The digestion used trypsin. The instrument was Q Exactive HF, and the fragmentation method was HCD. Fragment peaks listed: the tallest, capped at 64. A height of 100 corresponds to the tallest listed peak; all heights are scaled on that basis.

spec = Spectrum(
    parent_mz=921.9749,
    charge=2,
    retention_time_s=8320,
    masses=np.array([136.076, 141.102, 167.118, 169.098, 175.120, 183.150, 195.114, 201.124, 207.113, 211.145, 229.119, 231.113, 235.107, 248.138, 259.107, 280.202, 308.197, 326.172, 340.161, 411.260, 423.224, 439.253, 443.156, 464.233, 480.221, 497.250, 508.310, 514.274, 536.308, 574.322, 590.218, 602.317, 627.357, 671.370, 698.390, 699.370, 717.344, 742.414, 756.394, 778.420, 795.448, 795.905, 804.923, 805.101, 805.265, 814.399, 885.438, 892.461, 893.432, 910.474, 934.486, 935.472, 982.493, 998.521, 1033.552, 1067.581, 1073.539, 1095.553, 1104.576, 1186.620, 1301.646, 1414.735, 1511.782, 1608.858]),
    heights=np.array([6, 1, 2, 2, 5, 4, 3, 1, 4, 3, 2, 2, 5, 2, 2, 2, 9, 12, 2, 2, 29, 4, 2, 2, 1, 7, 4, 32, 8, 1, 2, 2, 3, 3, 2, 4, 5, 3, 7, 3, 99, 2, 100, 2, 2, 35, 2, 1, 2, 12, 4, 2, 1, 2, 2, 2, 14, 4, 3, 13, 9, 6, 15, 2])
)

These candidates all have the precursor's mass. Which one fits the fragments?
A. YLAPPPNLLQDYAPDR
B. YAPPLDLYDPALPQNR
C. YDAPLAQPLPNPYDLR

B. b and y ions matched in the spectrum: 2 for A, 14 for B and 1 for C.

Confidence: 99%
Interpreted peaks: {"y14^2": 804.923, "y7": 795.448, "y4": 514.274, "internal PPLD": 423.224, "y13": 1511.782, "y9": 1073.539, "y10": 1186.620, "internal PLD": 326.172, "y8": 910.474, "internal PPL": 308.197, "y11": 1301.646, "internal PPLDL": 536.308, "y4-NH3": 497.250, "y13^2": 756.394, "Imm-Y": 136.076, "y12": 1414.735, "b2": 235.107, "internal PLDLYD": 717.344, "y1": 175.120, "a2": 207.113, "internal PL-CO": 183.150, "internal PLDL": 439.253, "internal PPLDLY": 699.370, "y7-NH3": 778.420, "y5": 627.357, "internal PP": 195.114, "internal PL": 211.145, "internal PP-CO": 167.118, "y6": 698.390, "internal PQN": 340.161, "internal PLDLY": 602.317, "internal LD": 229.119, "internal AP": 169.098, "y8-H2O": 892.461, "internal AP-CO": 141.102, "internal LD-CO": 201.124}